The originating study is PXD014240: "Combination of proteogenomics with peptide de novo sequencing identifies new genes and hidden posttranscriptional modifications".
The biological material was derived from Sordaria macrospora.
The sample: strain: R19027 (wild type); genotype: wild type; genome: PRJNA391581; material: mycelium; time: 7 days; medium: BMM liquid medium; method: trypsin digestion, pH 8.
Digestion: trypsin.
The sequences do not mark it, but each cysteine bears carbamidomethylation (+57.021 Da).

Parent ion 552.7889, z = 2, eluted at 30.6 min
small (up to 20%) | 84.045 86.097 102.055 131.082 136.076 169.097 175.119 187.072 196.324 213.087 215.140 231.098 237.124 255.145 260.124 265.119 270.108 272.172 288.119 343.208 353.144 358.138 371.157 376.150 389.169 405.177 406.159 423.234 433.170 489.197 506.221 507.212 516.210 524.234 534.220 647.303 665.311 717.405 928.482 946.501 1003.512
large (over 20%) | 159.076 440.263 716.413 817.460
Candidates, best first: {"TGETYIPAPR": "99%"}
Molecular formula: C49H77N13O16
Calculated monoisotopic mass: 1103.5611 Da
Bond coverage: 8 of 9
Source protein: Uncharacterized protein (SMACR_06385, A0A8S8ZIQ0)
Residues: 114-123
Organism: Sordaria macrospora
Observed mass: 1103.563 Da
Fragment ions:
immonium E-H2O: 84.045
immonium L/I: 86.097
immonium E: 102.055
a2: 131.082
immonium Y: 136.076
b2: 159.076
internal PA: 169.097
y1: 175.119
internal GE: 187.072
internal ET-H2O: 213.087
internal ET: 231.098
internal TY-CO: 237.124
y2-NH3: 255.145
a3: 260.124
internal TY: 265.119
b3-H2O: 270.108
y2: 272.172
b3: 288.119
y3: 343.208
b4-H2O: 371.157
b4: 389.169
y4-NH3: 423.234
y4: 440.263
b5-H2O: 534.220
b6-H2O: 647.303
b6: 665.311
y6: 716.413
y7: 817.460
y8-H2O: 928.482
y8: 946.501
y9: 1003.512